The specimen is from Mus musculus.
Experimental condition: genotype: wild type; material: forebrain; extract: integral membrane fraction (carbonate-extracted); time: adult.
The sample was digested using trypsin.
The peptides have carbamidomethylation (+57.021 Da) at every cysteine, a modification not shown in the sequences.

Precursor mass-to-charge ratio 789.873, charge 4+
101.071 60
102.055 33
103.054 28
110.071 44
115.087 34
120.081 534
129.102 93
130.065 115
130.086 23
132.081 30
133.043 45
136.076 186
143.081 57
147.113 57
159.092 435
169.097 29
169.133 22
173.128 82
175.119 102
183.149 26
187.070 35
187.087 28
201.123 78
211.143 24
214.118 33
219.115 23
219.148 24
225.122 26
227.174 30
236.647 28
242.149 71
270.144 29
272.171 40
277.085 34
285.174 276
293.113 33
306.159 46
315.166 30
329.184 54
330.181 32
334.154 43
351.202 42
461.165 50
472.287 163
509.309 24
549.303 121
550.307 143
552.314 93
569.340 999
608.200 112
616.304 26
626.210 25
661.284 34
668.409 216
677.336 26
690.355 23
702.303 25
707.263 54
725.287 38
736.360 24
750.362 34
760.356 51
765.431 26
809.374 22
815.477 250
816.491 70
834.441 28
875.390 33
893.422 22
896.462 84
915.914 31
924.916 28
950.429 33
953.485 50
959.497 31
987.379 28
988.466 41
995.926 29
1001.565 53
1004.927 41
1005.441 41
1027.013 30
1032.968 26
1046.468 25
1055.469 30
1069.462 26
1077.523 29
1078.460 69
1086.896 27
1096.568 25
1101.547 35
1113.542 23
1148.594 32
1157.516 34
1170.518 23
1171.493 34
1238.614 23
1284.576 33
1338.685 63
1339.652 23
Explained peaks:
immonium Q 101.071
a1 102.055
immonium H 110.071
immonium F 120.081
immonium C(cam) 133.043
immonium Y 136.076
immonium W 159.092
SL-CO internal 173.128
y1 175.119
b2 187.070
SL internal 201.123
NV internal 214.118
y4^2+ 236.647
EM(ox) internal 277.085
y5^2+ 285.174
YE internal 293.113
FW-CO internal 306.159
TNV internal 315.166
FW internal 334.154
b4-H2O 461.165
y4 472.287
y5-NH3 552.314
y5 569.340
b5-H2O 608.200
b5 626.210
b6-CH4SO 661.284
y6 668.409
PQHTNV internal 677.336
b6-H2O 707.263
b6 725.287
y7 815.477
b15^2+ 875.390
b16-H2O^2+ 915.914
b16^2+ 924.916
b8 987.379
b17-H2O^2+ 995.926
y8 1001.565
b17^2+ 1004.927
b18-H2O^2+ 1069.462
b18^2+ 1078.460
b19^2+ 1171.493
y22^2+ 1339.652
Candidate: EGYEM(ox)VFDGKPQHTNVCFWFVPPSLR
Probability correct: 99%
PTMs: oxidation on M5
Formula: C145H206N36O40S2
Monoisotopic mass: 3155.4633 Da
Intensity explained: 67%
Bond coverage: 14 of 25
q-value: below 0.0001
Protein: Glutamate decarboxylase 2 (Gad2, P48320)
Location: 489-514
Protein's organism: Mus musculus